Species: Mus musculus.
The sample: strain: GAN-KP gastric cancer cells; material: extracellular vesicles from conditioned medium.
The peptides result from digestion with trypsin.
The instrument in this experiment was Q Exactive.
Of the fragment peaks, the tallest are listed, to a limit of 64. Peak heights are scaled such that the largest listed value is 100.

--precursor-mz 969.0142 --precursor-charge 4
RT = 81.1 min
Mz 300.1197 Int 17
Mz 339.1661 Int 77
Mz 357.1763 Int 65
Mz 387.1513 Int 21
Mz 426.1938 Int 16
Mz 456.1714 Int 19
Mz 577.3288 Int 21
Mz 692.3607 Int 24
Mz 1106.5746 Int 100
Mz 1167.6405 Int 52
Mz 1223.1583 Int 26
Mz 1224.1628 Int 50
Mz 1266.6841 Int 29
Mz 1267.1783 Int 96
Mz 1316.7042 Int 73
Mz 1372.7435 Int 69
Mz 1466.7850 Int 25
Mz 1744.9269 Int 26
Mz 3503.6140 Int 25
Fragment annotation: 577.3288 y5; 692.3607 y6 +D; 1167.6405 y10; 1266.6841 y11 +V; 1744.9269 y15; 1223.1583 y22++; 1372.7435 y25++ +IVS; 357.1763 b3 +EIN; 339.1661 b3-H2O; 300.1197 int SPD; 387.1513 int SPDS
What it could be:
1. EINLSPDSSSVIVSGLMVATKYEVSVYALKDTLTSR (prob. 0.60)